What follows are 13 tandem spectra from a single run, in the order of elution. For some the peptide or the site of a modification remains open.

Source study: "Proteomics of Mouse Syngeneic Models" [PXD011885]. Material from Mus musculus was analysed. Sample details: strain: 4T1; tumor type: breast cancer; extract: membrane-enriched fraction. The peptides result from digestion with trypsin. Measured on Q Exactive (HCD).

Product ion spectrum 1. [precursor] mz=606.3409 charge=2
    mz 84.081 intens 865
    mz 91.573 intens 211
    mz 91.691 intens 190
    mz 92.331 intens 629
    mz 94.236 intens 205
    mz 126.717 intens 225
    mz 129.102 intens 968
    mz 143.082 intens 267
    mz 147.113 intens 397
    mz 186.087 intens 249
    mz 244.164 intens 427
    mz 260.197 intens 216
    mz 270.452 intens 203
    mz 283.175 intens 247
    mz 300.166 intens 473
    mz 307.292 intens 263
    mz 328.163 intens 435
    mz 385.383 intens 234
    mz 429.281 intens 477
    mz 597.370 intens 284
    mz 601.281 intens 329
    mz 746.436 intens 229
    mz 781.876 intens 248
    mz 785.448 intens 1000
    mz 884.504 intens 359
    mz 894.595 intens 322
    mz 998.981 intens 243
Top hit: AAGGAVSTPAPGKK
Conf.: 90%
Also possible: none in contention
Calculated monoisotopic mass: 1210.6670 Da; Precursor error: +0.2 ppm; Share of listed intensity explained: 59%; From protein: Nucleolar and coiled-body phosphoprotein 1 (Nolc1, E9Q5C9)
Ions assigned: 147.113 y1, 429.281 y4, 597.370 y6, 785.448 y8, 884.504 y9, 143.082 b2, 328.163 b5, 129.102 y1-H2O, 300.166 a5, 186.087 internal-AGG, 283.175 internal-PGK, 84.081 immonium K-NH3

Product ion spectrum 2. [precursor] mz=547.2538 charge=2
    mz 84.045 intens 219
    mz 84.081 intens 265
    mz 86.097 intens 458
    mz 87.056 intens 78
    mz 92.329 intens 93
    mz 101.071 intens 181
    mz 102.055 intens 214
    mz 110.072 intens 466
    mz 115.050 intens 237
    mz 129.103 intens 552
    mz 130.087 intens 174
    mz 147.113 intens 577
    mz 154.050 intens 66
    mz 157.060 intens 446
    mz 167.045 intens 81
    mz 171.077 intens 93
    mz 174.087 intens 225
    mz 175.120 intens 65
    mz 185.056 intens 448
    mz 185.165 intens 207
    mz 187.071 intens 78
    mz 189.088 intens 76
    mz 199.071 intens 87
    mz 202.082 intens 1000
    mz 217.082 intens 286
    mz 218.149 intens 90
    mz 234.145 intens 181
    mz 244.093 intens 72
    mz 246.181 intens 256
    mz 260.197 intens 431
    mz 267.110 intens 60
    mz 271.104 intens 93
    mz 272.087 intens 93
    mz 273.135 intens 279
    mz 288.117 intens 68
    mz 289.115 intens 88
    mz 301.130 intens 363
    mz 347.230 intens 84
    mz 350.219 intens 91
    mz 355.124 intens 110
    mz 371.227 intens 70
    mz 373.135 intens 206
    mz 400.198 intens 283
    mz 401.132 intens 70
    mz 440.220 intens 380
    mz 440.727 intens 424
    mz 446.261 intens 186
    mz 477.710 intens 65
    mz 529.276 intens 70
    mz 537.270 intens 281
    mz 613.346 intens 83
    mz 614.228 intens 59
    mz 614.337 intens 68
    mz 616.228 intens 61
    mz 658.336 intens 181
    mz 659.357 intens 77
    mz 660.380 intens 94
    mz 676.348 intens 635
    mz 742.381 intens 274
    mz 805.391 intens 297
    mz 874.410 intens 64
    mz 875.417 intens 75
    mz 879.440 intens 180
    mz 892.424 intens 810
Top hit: SNSEETGELK
Conf.: 99%
Also possible: none in contention
Calculated monoisotopic mass: 1092.4935 Da; Precursor error: -0.4 ppm; Share of listed intensity explained: 56%; From protein: Coiled-coil domain-containing protein 86 (Ccdc86, Q9JJ89)
Ions assigned: 147.113 y1, 260.197 y2, 446.261 y4, 676.348 y6, 805.391 y7, 892.424 y8, 202.082 b2, 289.115 b3, 129.103 y1-H2O, 130.087 y1-NH3, 371.227 y3-H2O, 658.336 y6-H2O, 874.410 y8-H2O, 185.056 b2-NH3, 271.104 b3-H2O, 272.087 b3-NH3, 401.132 b4-NH3, 174.087 a2, 187.071 internal-GE, 189.088 internal-SE-CO, 199.071 internal-SE-H2O, 217.082 internal-SE, 288.117 internal-ETG, 84.045 immonium E-H2O, 84.081 immonium K-NH3, 86.097 immonium L/I, 87.056 immonium N, 102.055 immonium E

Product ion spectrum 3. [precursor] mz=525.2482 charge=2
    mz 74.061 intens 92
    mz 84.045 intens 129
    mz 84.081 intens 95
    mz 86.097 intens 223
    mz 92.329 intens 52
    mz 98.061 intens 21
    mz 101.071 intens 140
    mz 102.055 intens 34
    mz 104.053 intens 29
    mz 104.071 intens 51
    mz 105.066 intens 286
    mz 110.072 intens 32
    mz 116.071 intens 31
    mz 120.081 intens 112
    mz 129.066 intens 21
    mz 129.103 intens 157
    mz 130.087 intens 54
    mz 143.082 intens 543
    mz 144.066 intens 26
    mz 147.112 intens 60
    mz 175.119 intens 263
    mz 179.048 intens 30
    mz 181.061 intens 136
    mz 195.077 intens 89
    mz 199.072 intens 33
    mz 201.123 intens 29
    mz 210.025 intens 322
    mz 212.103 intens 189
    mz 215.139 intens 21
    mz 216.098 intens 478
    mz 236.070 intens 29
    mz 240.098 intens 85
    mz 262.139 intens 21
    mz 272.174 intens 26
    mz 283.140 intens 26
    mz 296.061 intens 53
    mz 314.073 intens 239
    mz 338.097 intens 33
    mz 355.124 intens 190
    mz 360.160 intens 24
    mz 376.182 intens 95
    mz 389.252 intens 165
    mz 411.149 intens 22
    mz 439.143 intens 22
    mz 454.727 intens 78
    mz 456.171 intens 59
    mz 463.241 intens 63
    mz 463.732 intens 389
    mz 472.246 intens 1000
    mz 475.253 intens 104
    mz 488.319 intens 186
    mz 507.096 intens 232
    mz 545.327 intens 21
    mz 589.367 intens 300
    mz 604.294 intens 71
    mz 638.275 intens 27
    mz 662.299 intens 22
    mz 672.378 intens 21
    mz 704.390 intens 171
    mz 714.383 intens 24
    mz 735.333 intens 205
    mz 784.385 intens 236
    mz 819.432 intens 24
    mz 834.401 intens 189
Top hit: SQVMEVGGDK
Conf.: 90%
Also possible: none in contention
Calculated monoisotopic mass: 1048.4859 Da; Precursor error: -3.9 ppm; Share of listed intensity explained: 23%; From protein: MKI67 FHA domain-interacting nucleolar phosphoprotein (Nifk, Q91VE6)
Ions assigned: 147.112 y1, 262.139 y2, 376.182 y4, 475.253 y5, 604.294 y6, 735.333 y7, 834.401 y8, 216.098 b2, 129.103 y1-H2O, 130.087 y1-NH3, 199.072 b2-NH3, 84.045 immonium E-H2O, 84.081 immonium K-NH3, 101.071 immonium Q, 102.055 immonium E, 104.053 immonium M

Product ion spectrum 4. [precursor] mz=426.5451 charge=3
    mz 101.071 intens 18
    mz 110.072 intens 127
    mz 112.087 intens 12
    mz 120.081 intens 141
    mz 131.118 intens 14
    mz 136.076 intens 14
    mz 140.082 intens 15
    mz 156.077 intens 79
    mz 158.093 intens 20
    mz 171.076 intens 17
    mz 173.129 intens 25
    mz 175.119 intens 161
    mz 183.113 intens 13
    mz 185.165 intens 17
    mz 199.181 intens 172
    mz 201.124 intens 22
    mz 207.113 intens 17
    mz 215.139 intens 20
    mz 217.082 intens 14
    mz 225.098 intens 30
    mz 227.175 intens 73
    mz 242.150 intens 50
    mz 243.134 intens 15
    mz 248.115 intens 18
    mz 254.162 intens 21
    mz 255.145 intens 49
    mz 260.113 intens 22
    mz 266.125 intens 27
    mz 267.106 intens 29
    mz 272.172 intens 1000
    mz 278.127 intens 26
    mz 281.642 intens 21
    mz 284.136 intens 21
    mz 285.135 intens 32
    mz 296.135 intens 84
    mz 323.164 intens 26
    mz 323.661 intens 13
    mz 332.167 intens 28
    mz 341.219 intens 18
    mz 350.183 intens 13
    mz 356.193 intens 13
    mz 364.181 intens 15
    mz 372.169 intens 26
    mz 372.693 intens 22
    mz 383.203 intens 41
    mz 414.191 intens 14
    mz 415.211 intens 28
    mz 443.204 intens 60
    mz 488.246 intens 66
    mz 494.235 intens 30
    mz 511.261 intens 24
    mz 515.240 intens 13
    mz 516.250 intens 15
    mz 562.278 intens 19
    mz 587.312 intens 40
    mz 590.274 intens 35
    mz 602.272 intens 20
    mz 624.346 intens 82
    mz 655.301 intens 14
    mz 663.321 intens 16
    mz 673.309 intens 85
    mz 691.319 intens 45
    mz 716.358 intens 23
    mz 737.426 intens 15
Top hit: ASHFFTVTDPR
Conf.: 90%
Also possible: none in contention
Calculated monoisotopic mass: 1276.6200 Da; Precursor error: -5.1 ppm; Share of listed intensity explained: 67%; From protein: Sideroflexin-1 (Sfxn1, Q99JR1)
Ions assigned: 175.119 y1, 272.172 y2, 488.246 y4, 587.312 y5, 296.135 b3, 443.204 b4, 590.274 b5, 691.319 b6, 158.093 y1-NH3, 254.162 y2-H2O, 255.145 y2-NH3, 278.127 b3-H2O, 673.309 b6-H2O, 415.211 a4, 562.278 a5, 663.321 a6, 173.129 internal-TV-CO, 183.113 internal-TV-H2O, 201.124 internal-TV, 217.082 internal-TD, 225.098 internal-SH, 285.135 internal-HF, 372.169 internal-SHF, 110.072 immonium H, 112.087 immonium R-NH3, 120.081 immonium F

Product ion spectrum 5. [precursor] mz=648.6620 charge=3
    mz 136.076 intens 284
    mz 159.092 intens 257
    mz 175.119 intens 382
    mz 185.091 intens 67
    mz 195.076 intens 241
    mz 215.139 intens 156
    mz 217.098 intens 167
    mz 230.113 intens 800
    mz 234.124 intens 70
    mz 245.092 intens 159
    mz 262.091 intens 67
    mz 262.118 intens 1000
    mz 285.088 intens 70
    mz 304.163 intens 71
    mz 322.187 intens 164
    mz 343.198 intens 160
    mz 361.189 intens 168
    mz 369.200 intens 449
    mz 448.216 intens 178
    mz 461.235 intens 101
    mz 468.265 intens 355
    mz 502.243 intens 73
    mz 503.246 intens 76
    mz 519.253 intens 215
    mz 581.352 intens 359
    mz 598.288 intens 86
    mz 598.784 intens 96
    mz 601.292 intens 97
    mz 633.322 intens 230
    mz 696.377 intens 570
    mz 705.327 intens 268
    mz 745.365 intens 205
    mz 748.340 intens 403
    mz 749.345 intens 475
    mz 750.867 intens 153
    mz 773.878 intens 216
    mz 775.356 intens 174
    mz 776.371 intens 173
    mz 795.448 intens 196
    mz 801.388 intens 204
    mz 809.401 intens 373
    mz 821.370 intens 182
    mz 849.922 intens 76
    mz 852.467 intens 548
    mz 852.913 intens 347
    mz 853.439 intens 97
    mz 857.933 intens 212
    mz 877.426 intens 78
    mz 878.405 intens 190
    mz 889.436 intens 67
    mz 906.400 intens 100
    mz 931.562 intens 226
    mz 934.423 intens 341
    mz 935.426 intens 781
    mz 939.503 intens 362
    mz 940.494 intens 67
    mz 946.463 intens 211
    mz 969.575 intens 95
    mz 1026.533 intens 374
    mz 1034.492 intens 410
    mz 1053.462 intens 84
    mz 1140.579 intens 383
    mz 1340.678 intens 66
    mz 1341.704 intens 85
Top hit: TQLTC(+57.02)SLNSSGVDIVGHR
Conf.: 99%
Also possible: none in contention
Calculated monoisotopic mass: 1942.9531 Da; Precursor error: +5.7 ppm; Share of listed intensity explained: 36%; From protein: Basigin (Bsg, P18572)
Ions assigned: 175.119 y1, 369.200 y3, 468.265 y4, 581.352 y5, 696.377 y6, 795.448 y7, 852.467 y8, 939.503 y9, 1026.533 y10, 1140.579 y11, 1340.678 y13, 750.867 y14^2, 801.388 y15^2, 857.933 y16^2, 230.113 b2, 343.198 b3
Likely co-fragmented peptide: FNVWDTAGQEK (2+, m/z 647.81): 262.118 b2, 361.189 b3, 461.235 y4, 633.322 y6, 934.423 y8

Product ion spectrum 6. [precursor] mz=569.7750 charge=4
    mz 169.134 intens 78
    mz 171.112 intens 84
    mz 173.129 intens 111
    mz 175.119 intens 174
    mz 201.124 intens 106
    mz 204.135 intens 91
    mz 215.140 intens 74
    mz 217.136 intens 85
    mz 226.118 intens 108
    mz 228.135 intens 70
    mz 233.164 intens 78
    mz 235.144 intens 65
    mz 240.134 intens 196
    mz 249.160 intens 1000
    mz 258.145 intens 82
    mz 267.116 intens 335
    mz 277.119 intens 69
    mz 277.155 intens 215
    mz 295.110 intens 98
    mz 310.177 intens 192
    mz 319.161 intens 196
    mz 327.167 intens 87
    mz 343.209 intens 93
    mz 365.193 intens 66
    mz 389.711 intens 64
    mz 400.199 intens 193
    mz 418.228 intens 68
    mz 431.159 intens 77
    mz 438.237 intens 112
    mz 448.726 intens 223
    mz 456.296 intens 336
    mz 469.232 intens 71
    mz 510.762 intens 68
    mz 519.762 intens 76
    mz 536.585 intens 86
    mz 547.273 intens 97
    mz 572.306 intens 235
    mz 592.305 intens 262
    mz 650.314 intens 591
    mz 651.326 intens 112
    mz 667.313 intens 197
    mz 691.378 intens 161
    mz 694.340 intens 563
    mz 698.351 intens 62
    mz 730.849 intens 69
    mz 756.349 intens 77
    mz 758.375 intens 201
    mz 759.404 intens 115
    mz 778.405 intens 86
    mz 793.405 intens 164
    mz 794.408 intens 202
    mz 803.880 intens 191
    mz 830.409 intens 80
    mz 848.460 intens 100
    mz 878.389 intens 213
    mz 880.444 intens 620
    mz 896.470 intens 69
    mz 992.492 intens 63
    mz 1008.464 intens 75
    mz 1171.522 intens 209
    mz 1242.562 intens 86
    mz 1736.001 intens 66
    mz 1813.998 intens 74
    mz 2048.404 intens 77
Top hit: YLMYVHNLAYDDKPDYQK
Conf.: 90%
Also possible: none in contention
Calculated monoisotopic mass: 2275.0620 Da; Precursor error: +3.9 ppm; Share of listed intensity explained: 31%; From protein: Serine/threonine-protein kinase VRK2 (Vrk2, Q8BN21)
Ions assigned: 438.237 y3, 650.314 y5, 778.405 y6, 389.711 y6^2, 1008.464 y8, 1171.522 y9, 1242.562 y10, 803.880 y13^2, 667.313 y16^3, 277.155 b2, 258.145 y2-NH3, 249.160 a2, 365.193 internal-HNL, 400.199 internal-YVH
Likely co-fragmented peptide: GSISVFEVDGK (2+, m/z 569.30): 204.135 y2, 319.161 y3, 418.228 y4, 547.273 y5, 694.340 y6, 793.405 y7, 880.444 y8

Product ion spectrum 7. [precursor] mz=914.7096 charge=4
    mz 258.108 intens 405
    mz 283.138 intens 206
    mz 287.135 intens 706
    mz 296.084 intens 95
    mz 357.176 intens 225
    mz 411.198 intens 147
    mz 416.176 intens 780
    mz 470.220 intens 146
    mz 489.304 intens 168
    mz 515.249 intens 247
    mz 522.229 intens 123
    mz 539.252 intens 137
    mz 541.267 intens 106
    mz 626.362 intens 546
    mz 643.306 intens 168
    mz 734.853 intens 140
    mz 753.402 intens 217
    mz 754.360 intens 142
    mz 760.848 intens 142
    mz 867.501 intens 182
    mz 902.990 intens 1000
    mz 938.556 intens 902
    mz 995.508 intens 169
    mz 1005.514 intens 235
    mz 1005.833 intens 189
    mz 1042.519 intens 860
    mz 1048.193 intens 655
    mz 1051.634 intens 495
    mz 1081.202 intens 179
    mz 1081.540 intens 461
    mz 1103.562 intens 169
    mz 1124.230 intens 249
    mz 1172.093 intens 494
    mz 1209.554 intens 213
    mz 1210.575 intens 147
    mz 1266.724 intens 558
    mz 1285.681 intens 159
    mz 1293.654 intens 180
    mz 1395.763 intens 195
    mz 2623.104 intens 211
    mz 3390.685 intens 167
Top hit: TGQEVQEEAVEIHSEGQPGQQQSQLAQLHASLAK
Conf.: 90%
Also possible: none in contention
Calculated monoisotopic mass: 3654.7874 Da; Precursor error: +6.0 ppm; Share of listed intensity explained: 61%; From protein: Nuclear mitotic apparatus protein 1 (Numa1, E9Q7G0)
Ions assigned: 489.304 y5, 626.362 y6, 867.501 y8, 938.556 y9, 1051.634 y10, 1266.724 y12, 902.990 y17^2, 995.508 y19^2, 1103.562 y21^2, 1172.093 y22^2, 287.135 b3, 416.176 b4, 515.249 b5, 643.306 b6, 753.402 y14-NH3^2, 760.848 b14-NH3^2, 258.108 internal-QE, 283.138 internal-GQP, 357.176 internal-QEV, 411.198 internal-QPGQ

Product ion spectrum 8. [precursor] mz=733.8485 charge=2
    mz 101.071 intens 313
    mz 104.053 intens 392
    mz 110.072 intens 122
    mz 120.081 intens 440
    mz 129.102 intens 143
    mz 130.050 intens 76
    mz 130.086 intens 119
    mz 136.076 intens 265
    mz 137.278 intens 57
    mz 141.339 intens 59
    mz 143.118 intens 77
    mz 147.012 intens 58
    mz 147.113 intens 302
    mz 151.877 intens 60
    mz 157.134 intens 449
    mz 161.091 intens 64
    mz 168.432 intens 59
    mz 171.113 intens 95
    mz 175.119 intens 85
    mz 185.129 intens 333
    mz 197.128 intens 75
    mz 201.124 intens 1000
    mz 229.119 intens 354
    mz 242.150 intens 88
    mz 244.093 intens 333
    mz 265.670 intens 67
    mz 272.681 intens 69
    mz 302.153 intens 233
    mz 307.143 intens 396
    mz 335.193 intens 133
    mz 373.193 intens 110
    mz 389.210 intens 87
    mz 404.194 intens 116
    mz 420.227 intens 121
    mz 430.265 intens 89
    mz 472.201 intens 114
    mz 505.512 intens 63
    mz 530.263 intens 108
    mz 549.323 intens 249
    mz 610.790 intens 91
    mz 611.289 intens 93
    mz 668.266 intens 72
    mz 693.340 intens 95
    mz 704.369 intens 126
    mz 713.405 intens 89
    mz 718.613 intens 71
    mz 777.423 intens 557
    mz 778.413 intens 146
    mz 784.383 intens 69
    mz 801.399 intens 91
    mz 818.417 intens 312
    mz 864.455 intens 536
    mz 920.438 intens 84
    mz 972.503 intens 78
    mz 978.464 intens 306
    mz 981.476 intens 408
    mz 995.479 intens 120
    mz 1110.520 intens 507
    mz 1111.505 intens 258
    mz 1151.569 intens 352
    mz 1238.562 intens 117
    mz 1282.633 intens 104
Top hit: DLQDMSPMTLSTK
Conf.: 99%
Also possible: none in contention
Calculated monoisotopic mass: 1465.6793 Da; Precursor error: +2.2 ppm; Share of listed intensity explained: 51%; From protein: Protein-arginine deiminase type-4 (Padi4, Q9Z183)
Ions assigned: 147.113 y1, 335.193 y3, 549.323 y5, 777.423 y7, 389.210 y7^2, 864.455 y8, 995.479 y9, 1110.520 y10, 1238.562 y11, 229.119 b2, 472.201 b4, 129.102 y1-H2O, 130.086 y1-NH3, 430.265 y4-H2O, 978.464 y9-NH3, 610.790 y11-H2O^2, 611.289 y11-NH3^2, 201.124 a2, 242.150 internal-LQ, 244.093 internal-QD, 530.263 internal-PMTLS, 101.071 immonium Q, 104.053 immonium M
Likely co-fragmented peptide: ALMGLYNGQVLC(+57.02)K (2+, m/z 733.88): 185.129 b2, 307.143 y2, 373.193 b4, 420.227 y3, 818.417 y7, 981.476 y8, 1282.633 y11

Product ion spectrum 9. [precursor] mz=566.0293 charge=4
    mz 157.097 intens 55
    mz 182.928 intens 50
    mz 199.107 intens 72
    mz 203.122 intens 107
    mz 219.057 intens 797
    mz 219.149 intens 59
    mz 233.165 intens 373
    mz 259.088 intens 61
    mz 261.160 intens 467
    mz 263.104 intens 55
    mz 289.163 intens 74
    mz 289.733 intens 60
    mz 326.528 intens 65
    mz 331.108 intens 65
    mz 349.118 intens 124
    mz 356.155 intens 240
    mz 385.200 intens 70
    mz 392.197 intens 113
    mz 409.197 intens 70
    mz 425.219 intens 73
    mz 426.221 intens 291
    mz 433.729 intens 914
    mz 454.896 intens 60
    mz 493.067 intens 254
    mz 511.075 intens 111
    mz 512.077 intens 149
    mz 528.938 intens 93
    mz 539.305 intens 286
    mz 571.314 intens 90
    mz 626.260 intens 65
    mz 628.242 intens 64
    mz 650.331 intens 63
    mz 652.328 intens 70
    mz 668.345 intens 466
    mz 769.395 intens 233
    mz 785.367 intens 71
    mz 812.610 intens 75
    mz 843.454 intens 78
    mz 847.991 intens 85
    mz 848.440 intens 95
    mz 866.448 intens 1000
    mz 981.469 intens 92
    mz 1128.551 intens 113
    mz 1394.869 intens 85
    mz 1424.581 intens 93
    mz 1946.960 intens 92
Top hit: FIMVPSGNMGVFDPTEIHNR
Conf.: 99%
Also possible: none in contention
Calculated monoisotopic mass: 2260.0769 Da; Precursor error: +4.9 ppm; Share of listed intensity explained: 65%; From protein: Protein cornichon homolog 4 (Cnih4, Q9CX13)
Ions assigned: 289.163 y2, 426.221 y3, 539.305 y4, 668.345 y5, 769.395 y6, 385.200 y6^2, 866.448 y7, 433.729 y7^2, 981.469 y8, 1128.551 y9, 261.160 b2, 392.197 b3, 409.197 y3-NH3, 650.331 y5-H2O, 848.440 y7-H2O, 425.219 y7-NH3^2, 785.367 y14-NH3^2, 233.165 a2, 157.097 internal-GV, 199.107 internal-PT, 263.104 internal-FD, 356.155 internal-PSGN

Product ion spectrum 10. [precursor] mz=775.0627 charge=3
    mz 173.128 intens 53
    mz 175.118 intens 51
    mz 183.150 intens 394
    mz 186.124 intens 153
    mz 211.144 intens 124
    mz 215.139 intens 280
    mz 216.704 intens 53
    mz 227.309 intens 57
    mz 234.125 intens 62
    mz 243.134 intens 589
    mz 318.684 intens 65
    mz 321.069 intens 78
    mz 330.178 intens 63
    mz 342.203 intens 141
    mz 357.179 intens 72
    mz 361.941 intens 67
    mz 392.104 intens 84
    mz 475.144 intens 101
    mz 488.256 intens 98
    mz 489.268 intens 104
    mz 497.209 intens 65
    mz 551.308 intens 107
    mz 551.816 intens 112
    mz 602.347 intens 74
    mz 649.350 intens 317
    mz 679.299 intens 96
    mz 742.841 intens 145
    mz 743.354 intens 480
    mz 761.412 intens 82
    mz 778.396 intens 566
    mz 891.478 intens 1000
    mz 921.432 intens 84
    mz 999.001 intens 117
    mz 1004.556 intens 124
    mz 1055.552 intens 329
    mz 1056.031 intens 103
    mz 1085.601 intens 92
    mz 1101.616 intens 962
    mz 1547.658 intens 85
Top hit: LEVFLC(+57.02)C(+57.02)ATQPIIESSTNIK
Conf.: 90%
Also possible: none in contention
Calculated monoisotopic mass: 2322.1600 Da; Precursor error: +2.7 ppm; Share of listed intensity explained: 65%; From protein: Protein XRP2 (Rp2, Q9EPK2)
Ions assigned: 649.350 y6, 778.396 y7, 891.478 y8, 1004.556 y9, 1101.616 y10, 551.308 y10^2, 243.134 b2, 342.203 b3, 489.268 b4, 602.347 b5, 215.139 a2, 183.150 internal-PI-CO, 211.144 internal-PI, 321.069 internal-C(+57.02)C(+57.02), 392.104 internal-C(+57.02)C(+57.02)A

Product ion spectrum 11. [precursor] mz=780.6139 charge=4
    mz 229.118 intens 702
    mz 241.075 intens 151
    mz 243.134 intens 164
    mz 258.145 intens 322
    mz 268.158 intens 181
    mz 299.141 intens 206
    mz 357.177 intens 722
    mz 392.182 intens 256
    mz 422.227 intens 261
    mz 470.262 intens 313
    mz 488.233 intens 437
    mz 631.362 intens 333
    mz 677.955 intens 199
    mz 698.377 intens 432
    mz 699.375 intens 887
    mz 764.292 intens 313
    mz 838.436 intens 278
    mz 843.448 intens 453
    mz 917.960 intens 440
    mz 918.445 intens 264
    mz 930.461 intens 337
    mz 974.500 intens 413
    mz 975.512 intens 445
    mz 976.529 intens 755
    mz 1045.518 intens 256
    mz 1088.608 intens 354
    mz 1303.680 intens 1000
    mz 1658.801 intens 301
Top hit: DIYYNNMEEIC(+57.02)GGEKPYLSPDILEEK
Conf.: 90%
Also possible: none in contention
Calculated monoisotopic mass: 3118.4151 Da; Precursor error: +3.6 ppm; Share of listed intensity explained: 42%; From protein: Atlastin-3 (Atl3, Q91YH5)
Ions assigned: 631.362 y5, 843.448 y7, 422.227 y7^2, 930.461 y8, 1303.680 y11, 917.960 y16^2, 974.500 y17^2, 229.118 b2, 392.182 b3, 258.145 y2-H2O, 243.134 internal-EI

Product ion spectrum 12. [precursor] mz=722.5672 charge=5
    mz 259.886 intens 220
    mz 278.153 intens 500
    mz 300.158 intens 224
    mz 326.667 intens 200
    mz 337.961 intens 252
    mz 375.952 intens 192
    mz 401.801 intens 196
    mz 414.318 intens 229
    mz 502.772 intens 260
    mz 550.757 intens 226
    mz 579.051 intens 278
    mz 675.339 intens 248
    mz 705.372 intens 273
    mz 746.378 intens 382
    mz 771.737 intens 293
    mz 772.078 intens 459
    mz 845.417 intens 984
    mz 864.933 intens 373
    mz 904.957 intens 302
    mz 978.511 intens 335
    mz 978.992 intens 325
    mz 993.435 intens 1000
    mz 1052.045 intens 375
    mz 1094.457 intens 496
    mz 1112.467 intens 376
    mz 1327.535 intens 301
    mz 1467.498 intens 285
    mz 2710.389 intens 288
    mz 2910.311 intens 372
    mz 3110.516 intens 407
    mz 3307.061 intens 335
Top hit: SDLFFHDYSIAPLFVQENYLHVKPVAAGGDMK
Conf.: 60%
Also possible: none in contention
Ions assigned: 278.153 y2, 845.417 y9, 864.933 y16^2, 978.511 y18^2, 1052.045 y19^2, 771.737 y21^3, 1112.467 b9, 1094.457 b9-H2O, 772.078 y21^3+i

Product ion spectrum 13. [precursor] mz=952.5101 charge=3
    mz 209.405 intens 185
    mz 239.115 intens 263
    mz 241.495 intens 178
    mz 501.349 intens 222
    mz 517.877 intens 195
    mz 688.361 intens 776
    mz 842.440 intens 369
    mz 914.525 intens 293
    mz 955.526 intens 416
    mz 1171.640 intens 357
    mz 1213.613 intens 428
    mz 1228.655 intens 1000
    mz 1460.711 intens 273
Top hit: THLIDVYLEELTTVGGAELLADQNLK
Conf.: 90%
Also possible: none in contention
Calculated monoisotopic mass: 2854.4964 Da; Precursor error: +4.2 ppm; Share of listed intensity explained: 79%; From protein: Ribosomal RNA processing protein 1 homolog B (Rrp1b, Q91YK2)
Ions assigned: 688.361 y6, 914.525 y8, 1171.640 y11, 1228.655 y12, 239.115 b2, 842.440 b7, 955.526 b8, 1213.613 b10